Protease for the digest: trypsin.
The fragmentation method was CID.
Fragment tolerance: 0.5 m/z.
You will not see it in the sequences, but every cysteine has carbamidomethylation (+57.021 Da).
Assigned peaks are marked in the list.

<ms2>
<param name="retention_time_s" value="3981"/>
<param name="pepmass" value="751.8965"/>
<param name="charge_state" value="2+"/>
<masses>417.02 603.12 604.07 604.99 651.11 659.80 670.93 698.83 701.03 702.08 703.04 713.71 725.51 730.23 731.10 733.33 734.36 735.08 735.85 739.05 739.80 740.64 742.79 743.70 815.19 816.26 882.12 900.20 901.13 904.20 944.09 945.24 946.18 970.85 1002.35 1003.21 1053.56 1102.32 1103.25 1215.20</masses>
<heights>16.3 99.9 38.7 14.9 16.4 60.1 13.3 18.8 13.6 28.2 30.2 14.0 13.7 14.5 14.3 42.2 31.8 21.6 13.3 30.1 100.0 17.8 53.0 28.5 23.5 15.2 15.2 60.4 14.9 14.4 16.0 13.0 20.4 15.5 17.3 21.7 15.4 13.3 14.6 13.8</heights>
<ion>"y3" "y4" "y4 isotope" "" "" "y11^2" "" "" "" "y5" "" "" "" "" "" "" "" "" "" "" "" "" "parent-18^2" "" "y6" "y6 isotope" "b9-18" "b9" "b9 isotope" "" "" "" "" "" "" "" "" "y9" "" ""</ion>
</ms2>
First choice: ALSEGTELVWELR
How sure: almost certain, 99%
Precursor mass error: +0.5 ppm
Matched intensity: 42%
Bond coverage: 6 of 12
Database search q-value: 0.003
Neutral mass: 1501.778 Da
Residues the ladder does not order: A1-L2, S3-E4, G5-E7, E11-R13